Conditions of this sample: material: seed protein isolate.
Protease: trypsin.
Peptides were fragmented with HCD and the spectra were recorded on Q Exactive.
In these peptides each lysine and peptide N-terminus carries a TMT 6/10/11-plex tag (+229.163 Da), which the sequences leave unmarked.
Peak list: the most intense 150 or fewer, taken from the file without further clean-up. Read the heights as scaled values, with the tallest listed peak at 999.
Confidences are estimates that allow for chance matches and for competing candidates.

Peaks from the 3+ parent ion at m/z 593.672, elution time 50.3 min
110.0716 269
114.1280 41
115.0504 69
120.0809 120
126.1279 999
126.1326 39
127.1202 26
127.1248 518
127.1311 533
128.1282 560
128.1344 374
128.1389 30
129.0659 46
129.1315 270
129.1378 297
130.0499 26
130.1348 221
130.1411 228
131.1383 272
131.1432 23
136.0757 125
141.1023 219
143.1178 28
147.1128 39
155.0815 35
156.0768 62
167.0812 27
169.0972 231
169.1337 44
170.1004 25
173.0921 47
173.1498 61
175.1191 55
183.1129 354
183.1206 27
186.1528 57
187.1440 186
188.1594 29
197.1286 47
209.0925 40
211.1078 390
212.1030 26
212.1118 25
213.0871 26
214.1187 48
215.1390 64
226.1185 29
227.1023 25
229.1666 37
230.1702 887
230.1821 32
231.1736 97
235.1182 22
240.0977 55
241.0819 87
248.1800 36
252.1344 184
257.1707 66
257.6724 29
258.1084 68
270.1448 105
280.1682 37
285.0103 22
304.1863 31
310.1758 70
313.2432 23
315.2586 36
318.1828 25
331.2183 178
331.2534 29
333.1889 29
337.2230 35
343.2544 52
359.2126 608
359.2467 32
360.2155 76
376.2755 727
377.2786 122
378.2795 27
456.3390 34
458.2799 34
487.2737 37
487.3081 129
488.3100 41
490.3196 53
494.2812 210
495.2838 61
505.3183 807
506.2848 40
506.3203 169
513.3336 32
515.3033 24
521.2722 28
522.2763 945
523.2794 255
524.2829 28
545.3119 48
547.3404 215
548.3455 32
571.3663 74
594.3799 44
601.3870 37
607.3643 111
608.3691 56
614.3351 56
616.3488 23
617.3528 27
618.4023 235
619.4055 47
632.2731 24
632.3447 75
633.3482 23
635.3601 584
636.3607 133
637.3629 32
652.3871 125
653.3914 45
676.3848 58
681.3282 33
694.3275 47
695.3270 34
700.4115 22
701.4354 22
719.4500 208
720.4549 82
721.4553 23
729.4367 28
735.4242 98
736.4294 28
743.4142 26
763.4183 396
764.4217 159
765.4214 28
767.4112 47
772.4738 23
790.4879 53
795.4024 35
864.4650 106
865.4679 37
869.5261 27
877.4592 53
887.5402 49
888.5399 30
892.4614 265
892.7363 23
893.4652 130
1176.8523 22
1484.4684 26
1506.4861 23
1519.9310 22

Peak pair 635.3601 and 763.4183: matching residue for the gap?
Taking the difference yields 128.0582, in agreement with glutamine (Q), residue mass 128.0586.

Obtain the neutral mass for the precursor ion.
The value is 1777.994 Da, the product of (m/z − 1.00728) and 3.

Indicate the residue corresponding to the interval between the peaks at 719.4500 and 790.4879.
The two peaks differ by 71.0379; this matches alanine (A), residue mass 71.0371.

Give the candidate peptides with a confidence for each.
EYIQEPATIEK (99%)

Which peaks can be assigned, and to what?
{"126.1279": "tag reporter", "126.1326": "tag reporter", "127.1202": "tag reporter", "127.1248": "tag reporter", "127.1311": "tag reporter", "128.1282": "tag reporter", "128.1344": "tag reporter", "128.1389": "tag reporter", "129.1315": "tag reporter", "129.1378": "tag reporter", "130.1348": "tag reporter", "130.1411": "tag reporter", "131.1383": "tag reporter", "131.1432": "tag reporter", "136.0757": "imm. Y", "141.1023": "internal-PA-CO", "155.0815": "internal-AT-H2O", "169.0972": "internal-PA", "170.1004": "internal-PA 13C", "173.0921": "internal-AT", "187.1440": "internal-TI-CO", "197.1286": "internal-TI-H2O", "209.0925": "internal-EP-H2O", "215.1390": "internal-TI", "227.1023": "internal-EP", "230.1702": "whole tag", "231.1736": "whole tag 13C", "240.0977": "internal-QE-H2O", "252.1344": "internal-PAT-H2O", "258.1084": "internal-QE", "270.1448": "internal-PAT", "331.2183": "a1", "359.2126": "b1", "359.2467": "y1-NH3", "360.2155": "b1 13C", "376.2755": "y1", "377.2786": "y1 13C", "378.2795": "y1 13C2", "487.3081": "y2-H2O", "488.3100": "y2-H2O 13C", "494.2812": "a2", "495.2838": "a2 13C", "505.3183": "y2", "506.3203": "y2 13C", "522.2763": "b2", "523.2794": "b2 13C", "524.2829": "b2 13C2", "607.3643": "a3", "608.3691": "a3 13C", "617.3528": "b3-H2O", "618.4023": "y3", "619.4055": "y3 13C", "635.3601": "b3", "636.3607": "b3 13C", "637.3629": "b3 13C2", "701.4354": "y4-H2O", "719.4500": "y4", "720.4549": "y4 13C", "721.4553": "y4 13C2", "735.4242": "a4", "736.4294": "a4 13C", "763.4183": "b4", "764.4217": "b4 13C", "765.4214": "b4 13C2", "772.4738": "y5-H2O", "790.4879": "y5", "864.4650": "a5", "865.4679": "a5 13C", "869.5261": "y6-H2O", "887.5402": "y6", "888.5399": "y6 13C", "892.4614": "b5", "893.4652": "b5 13C"}

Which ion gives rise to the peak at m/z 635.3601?
The annotation at m/z 635.3601 is b3, which stands for the first 3 residues (EYI), charge 1+.